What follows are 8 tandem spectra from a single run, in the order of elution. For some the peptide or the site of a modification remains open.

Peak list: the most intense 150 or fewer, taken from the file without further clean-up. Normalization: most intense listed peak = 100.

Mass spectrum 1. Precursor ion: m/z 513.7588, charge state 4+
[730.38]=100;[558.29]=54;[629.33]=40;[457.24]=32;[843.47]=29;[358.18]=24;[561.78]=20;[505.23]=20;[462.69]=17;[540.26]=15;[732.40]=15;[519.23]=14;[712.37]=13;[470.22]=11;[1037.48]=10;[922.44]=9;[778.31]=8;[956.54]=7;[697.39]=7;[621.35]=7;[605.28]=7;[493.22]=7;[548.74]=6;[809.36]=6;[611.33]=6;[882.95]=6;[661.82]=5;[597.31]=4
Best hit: TADGDEGGKHQLITATVN[-17.0265]GGK (0.40)
Ion assignments: 358.18 is y4, 457.24 is y5, 548.74 is b11++, 558.29 is y6, 605.28 is b12++, 611.33 is y12++, 629.33 is y7, 661.82 is b13++, 712.37 is y8-H2O, 730.38 is y8, 732.40 is y15++, 843.47 is y9, 882.95 is y18++, 956.54 is y10

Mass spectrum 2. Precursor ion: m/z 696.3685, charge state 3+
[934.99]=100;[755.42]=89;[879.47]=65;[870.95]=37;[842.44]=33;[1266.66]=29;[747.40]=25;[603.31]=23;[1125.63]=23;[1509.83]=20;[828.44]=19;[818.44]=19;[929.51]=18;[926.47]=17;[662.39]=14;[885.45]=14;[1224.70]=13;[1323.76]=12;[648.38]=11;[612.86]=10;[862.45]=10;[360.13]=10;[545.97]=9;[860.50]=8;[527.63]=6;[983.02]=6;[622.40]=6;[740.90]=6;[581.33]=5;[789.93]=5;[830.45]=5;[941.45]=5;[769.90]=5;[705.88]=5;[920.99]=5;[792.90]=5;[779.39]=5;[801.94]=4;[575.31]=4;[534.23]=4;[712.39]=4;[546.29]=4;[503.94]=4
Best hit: VGSSSGKPTKPVVVADC[+71.0371]GQLS (0.40)
Ion assignments: 360.13 is int C[+71.0371]GQ, 581.33 is int PVVVAD, 603.31 is b7, 612.86 is b13++, 622.40 is int PTKPVV, 662.39 is b14++, 755.42 is b16++, 842.44 is b17++, 870.95 is b18++, 926.47 is b19-NH3++, 929.51 is b10, 934.99 is b19++, 1125.63 is b12, 1224.70 is b13, 1323.76 is b14, 1509.83 is b16

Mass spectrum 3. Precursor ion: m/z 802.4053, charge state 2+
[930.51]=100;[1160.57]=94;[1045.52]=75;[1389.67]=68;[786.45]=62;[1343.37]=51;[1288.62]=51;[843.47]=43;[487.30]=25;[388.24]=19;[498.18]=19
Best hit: TLTQDDSGPTTVNVR (0.99)
Ion assignments: 388.24 is y3, 487.30 is y4, 786.45 is y7, 843.47 is y8, 930.51 is y9, 1045.52 is y10, 1160.57 is y11, 1288.62 is y12, 1389.67 is y13

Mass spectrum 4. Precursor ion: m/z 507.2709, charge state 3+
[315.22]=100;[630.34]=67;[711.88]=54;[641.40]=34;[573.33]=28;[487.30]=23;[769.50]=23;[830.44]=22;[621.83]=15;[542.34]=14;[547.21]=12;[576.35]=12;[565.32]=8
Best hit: PYNGDGFKVQVPAK (0.90)
Ion assignments: 487.30 is y9++, 542.34 is y5, 547.21 is b5, 573.33 is y11++, 621.83 is y12-NH3++, 630.34 is y12++, 641.40 is y6, 711.88 is y13++, 769.50 is y7

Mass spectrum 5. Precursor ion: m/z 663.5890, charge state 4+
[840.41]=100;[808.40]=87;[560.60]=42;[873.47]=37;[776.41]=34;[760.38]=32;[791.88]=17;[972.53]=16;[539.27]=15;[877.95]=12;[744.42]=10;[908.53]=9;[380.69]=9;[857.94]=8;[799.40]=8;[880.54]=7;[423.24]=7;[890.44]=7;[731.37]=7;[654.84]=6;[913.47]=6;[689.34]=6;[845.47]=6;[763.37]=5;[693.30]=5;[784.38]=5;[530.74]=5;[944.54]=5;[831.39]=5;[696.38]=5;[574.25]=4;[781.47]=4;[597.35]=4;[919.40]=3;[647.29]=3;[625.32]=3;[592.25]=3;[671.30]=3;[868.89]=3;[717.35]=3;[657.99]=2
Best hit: IRM[+15.9949]GTNALVPGFEMGIRDM[+31.9898]KPGGR (0.35)
Ion assignments: 380.69 is b7++, 560.60 is y15+++, 625.32 is y11++, 689.34 is b6, 696.38 is b7-CH4SO, 760.38 is b7, 763.37 is y13++, 791.88 is y14++, 831.39 is y15-H2O++, 840.41 is y15++, 845.47 is a8, 873.47 is b8, 908.53 is b9-CH4SO, 944.54 is a9, 972.53 is b9

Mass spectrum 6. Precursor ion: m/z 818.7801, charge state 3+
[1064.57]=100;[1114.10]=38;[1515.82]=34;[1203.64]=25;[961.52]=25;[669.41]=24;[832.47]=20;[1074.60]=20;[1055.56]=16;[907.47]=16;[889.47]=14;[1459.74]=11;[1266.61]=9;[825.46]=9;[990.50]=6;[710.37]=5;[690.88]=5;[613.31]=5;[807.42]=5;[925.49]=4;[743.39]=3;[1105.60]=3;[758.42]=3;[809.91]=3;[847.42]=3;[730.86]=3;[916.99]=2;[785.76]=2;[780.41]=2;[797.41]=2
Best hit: VQVPAKW[+15.9949]NPSKEIEYPGQVLR (0.30); alternatively VQVP[+15.9949]AKWNPSKEIEYPGQVLR (0.10)
Ion assignments, taking the likeliest candidate: 613.31 is int PAKW[+15.9949]N, 669.41 is y6, 690.88 is b12++, 758.42 is y13++, 785.76 is y20+++, 825.46 is b7, 832.47 is y7, 907.47 is y15-H2O++, 961.52 is y8, 1055.56 is y18-H2O++, 1064.57 is y18++, 1074.60 is y9, 1105.60 is b10-H2O, 1114.10 is y19++, 1203.64 is y10, 1515.82 is y13

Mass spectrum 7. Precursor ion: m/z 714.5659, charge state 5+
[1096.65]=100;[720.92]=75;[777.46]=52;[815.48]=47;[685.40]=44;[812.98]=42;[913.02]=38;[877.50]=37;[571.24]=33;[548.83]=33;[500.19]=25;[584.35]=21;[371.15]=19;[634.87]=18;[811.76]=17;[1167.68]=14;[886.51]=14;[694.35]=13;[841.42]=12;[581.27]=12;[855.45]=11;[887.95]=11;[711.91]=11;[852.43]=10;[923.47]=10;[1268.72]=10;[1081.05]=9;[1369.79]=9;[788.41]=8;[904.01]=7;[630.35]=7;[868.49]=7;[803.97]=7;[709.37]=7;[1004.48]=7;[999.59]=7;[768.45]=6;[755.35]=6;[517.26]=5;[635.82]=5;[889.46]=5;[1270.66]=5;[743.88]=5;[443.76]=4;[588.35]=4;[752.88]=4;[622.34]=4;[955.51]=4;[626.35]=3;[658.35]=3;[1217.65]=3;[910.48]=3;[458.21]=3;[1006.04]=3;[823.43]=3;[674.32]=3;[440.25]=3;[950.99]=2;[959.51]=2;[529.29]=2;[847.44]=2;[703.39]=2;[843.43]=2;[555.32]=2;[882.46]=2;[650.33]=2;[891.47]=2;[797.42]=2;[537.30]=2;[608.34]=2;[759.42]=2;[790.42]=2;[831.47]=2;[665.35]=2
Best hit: KREFVDNPNGLFSAQAAPKPPPAMYFITEGM[+15.9949]K picked at isotope +1 (0.90)
Ion assignments: 581.27 is y5, 630.35 is y6-CH4SO, 694.35 is y6, 709.37 is b12++, 743.88 is b13-H2O++, 752.88 is b13++, 788.41 is b14++, 811.76 is b23+++, 823.43 is y23+++, 841.42 is y7, 843.43 is b15-H2O++, 852.43 is b15++, 855.45 is b24+++, 887.95 is b16++, 889.46 is b7, 923.47 is b17++, 1004.48 is y8, 1270.66 is b11

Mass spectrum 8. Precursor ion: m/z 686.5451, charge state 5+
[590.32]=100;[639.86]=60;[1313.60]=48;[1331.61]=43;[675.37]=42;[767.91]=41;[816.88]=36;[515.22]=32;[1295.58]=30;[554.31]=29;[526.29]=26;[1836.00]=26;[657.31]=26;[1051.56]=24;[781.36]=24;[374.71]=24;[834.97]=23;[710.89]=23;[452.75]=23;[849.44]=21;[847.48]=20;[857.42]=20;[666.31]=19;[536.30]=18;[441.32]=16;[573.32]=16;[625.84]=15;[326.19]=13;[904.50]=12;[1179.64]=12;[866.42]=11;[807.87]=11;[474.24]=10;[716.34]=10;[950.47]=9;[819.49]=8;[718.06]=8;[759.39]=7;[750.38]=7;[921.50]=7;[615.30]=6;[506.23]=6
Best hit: VGRGPSPPVGFQVAANYVAMVPSGQIFDSSLEK plus an aluminium ion in place of three protons (+23.958 Da), site not determined (0.40)
Ion assignments: 326.19 is b7++, 374.71 is b8++, 452.75 is b10++, 526.29 is b11++, 536.30 is b6-H2O, 554.31 is b6, 590.32 is b12++, 639.86 is b13++, 657.31 is y12-H2O++, 666.31 is y12++, 675.37 is b14++, 710.89 is b15++, 759.39 is b16-NH3++, 767.91 is b16++, 781.36 is y14++, 807.87 is y15-H2O++, 816.88 is y15++, 847.48 is b9, 849.44 is b17++, 857.42 is y16-H2O++, 866.42 is y16++, 904.50 is b10, 1051.56 is b11, 1179.64 is b12, 1313.60 is y12-H2O, 1331.61 is y12

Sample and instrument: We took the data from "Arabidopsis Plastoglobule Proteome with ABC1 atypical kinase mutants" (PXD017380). The sample originates from Arabidopsis thaliana. Sample conditions: strain: Col-0; time: 2.5 weeks growth; medium: soil, 16 hour photoperiod. The sample was digested using trypsin. Instrument for these spectra: Q Exactive.